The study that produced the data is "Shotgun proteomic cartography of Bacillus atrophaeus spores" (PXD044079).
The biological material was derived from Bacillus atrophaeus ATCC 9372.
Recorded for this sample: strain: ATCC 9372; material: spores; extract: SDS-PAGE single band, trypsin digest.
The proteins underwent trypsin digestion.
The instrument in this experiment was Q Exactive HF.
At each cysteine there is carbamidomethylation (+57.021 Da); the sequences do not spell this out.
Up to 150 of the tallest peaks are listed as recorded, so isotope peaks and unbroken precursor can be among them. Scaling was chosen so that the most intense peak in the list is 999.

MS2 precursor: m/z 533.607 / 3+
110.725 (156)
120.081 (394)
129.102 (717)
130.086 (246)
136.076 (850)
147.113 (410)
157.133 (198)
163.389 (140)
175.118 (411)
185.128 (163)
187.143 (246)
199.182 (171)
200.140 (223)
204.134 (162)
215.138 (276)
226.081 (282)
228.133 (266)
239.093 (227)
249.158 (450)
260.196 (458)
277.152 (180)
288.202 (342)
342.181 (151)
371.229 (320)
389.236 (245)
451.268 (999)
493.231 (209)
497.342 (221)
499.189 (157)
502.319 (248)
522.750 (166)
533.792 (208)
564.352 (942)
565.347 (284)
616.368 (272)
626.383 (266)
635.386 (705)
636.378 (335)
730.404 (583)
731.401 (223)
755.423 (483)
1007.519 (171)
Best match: IYDTVENEAIYIR, 99%
Chemical formula: C72H111N17O24; Calculated monoisotopic mass: 1597.7988 Da; Bond coverage: 8 of 12; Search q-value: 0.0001; Order not fixed by the main ion series: I1-Y2, D3-T4, E6-E8
Fragment ions:
136.076 immonium Y
175.118 y_1
249.158 a_2
277.152 b_2
288.202 y_2
451.268 y_3
493.231 b_4
564.352 y_4
635.386 y_5
1007.519 y_8
Likely co-fragmented peptide: AKIALEELNNIELK/3 at m/z 533.31, with y_1 147.113, b_2 200.140, y_2 260.196, b_5 497.342, y_5 616.368, b_6 626.383, y_6 730.404